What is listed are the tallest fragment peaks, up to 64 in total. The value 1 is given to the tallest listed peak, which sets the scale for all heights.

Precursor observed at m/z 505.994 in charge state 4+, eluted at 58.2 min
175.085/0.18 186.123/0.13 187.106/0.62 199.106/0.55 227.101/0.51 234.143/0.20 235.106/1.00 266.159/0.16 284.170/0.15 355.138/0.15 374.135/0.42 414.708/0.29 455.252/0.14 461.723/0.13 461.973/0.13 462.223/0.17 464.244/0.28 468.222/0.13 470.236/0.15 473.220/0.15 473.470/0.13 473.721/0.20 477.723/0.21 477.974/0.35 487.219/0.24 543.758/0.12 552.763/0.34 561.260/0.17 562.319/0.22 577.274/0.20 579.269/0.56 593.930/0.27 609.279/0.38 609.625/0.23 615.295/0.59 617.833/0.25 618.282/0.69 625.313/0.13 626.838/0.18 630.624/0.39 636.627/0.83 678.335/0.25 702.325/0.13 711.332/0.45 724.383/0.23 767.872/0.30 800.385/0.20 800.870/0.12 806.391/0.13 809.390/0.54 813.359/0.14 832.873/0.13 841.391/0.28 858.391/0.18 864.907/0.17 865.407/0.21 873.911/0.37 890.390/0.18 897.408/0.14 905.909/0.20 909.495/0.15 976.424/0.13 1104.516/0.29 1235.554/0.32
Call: LPEM(+15.99)LK(+58.01)MFEDRLC(+57.02)HK, probability 75%
Neutral mass: 2019.947 Da
Annotation: 636.63 -> y_14^3 | 618.28 -> y_9^2 | 809.39 -> y_12-CH4SO^2 | 711.33 -> y_10^2 | 374.14 -> int. PEM(+15.99) | 609.28 -> y_9-H2O^2 | 873.91 -> y_13-CH4SO^2 | 477.97 -> y_14^4 isotope | 552.76 -> y_8^2 | 1235.55 -> y_9 | 767.87 -> y_11^2 | 1104.52 -> y_8 | 414.71 -> y_6^2 | 841.39 -> y_12^2 | 487.22 -> b_4 | 477.72 -> y_14^4 | 905.91 -> y_13^2 | 561.26 -> y_12^3 | 266.16 -> y_2-H2O | 284.17 -> y_2 | 832.87 -> y_12-NH3^2 | 702.33 -> y_10-H2O^2 | 543.76 -> y_8-H2O^2

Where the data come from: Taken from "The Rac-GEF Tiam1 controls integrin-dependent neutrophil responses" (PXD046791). Source organism: Mus musculus. The study asks how the Rac-GEF Tiam1 controls neutrophil adhesion, migration and effector responses. Proteins binding nucleotide-free GST-Rac1-G15A were pulled down from fMLP-stimulated wild type and Tiam1 knockout mouse neutrophils and identified by mass spectrometry. Recorded for this sample: material: neutrophils; treatment: fMLP; bait GST-Rac1-G15A; extract: GST-Rac1-G15A pull-down, high-pH reversed-phase fractions. Peptides were produced with trypsin as the protease. For these measurements the instrument was Orbitrap Fusion Lumos and fragmentation was done by HCD.